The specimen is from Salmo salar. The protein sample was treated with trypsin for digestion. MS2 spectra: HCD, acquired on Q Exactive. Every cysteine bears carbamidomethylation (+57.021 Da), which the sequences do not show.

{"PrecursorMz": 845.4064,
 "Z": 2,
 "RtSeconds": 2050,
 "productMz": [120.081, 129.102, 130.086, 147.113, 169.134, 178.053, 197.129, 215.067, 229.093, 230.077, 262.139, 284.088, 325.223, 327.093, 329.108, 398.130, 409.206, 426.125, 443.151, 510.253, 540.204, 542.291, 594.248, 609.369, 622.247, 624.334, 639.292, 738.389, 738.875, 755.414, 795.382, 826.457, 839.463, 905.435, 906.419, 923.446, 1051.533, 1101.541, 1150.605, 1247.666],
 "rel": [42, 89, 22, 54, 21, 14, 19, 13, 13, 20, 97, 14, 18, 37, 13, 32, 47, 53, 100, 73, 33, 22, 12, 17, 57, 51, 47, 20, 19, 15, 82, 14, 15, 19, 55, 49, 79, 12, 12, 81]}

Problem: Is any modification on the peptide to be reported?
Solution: Yes; acetylation on the N-terminus.

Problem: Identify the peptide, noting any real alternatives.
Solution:
1. [Acetyl]-GDNNPVKQGVETFDK 99%

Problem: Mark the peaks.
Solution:
- imm F, 120.081
- y(1)-H2O, 129.102
- y(1)-NH3, 130.086
- y(1), 147.113
- PV-CO internal, 169.134
- PV internal, 197.129
- b(2), 215.067
- NN internal, 229.093
- DN internal, 230.077
- y(2), 262.139
- PVK internal, 325.223
- b(3), 329.108
- y(3), 409.206
- b(4)-NH3, 426.125
- b(4), 443.151
- y(4), 510.253
- b(5), 540.204
- PVKQGV internal, 609.369
- b(6)-NH3, 622.247
- y(11)^2, 624.334
- y(5), 639.292
- y(7), 795.382
- y(8)-H2O, 905.435
- y(8)-NH3, 906.419
- y(8), 923.446
- y(10), 1150.605
- y(11), 1247.666

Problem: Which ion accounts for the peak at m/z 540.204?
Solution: The m/z 540.204 peak is b(5), meaning the first 5 residues (GDNNP), charge 1+.

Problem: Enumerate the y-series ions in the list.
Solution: y1, y2, y3, y4, y5, y7, y8, y10 and y11.

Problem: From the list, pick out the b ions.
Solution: b2, b3, b4 and b5.

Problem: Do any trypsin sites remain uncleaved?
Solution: Number missed: 1, directly after K7.